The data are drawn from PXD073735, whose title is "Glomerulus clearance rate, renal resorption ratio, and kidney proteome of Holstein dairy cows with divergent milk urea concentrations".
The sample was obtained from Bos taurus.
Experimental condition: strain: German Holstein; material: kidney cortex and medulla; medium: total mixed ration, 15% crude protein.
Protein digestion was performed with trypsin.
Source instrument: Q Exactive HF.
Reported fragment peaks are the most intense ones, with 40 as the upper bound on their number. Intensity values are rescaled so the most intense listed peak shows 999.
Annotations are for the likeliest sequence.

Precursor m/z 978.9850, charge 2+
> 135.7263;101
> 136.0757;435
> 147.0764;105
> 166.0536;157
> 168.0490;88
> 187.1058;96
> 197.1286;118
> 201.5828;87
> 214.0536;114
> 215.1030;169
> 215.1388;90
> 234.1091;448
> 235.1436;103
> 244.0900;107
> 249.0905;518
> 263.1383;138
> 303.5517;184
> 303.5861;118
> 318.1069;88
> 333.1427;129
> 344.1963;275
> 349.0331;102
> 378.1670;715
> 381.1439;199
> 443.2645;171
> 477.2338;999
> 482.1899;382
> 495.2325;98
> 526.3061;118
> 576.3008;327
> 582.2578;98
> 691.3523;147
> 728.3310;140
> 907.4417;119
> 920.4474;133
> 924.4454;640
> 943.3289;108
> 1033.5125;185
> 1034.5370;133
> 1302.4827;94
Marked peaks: y1 +Q (147.08) | y2 +S (234.11) | y3 +M[Oxidation] (381.14) | y4 +T (482.19) | y6 +FV (728.33) | y8 +PV (924.45) | b2 +DV (215.10) | b3 +Y (378.17) | b4 +V (477.23) | b5 +V (576.30) | b8 +TDQ (920.45) | b9 +I (1033.51) | a2 (187.11) | PV internal (197.13) | VY-CO internal (235.14) | TM[Oxidation] internal (249.09) | VY internal (263.14) | PVF internal (344.20) | PVFV internal (443.26) | PVFVTM[Oxidation] internal (691.35) | Imm-Y (136.08)
Putative peptide: DVYVVTDQIPVFVTM[Oxidation]SQ (99%)
Monoisotopic mass: 1955.9550 Da
Precursor mass error: +0.2 ppm
Cleavages seen: 11 of 16
Protein: Transmembrane glycoprotein NMB (GPNMB, A0AAA9T0T2)
Protein positions: 250-266
Termini: one end was not made by the enzyme
Order taken from the database: D1-V2, T6-Q8, P10-V11, F12-V13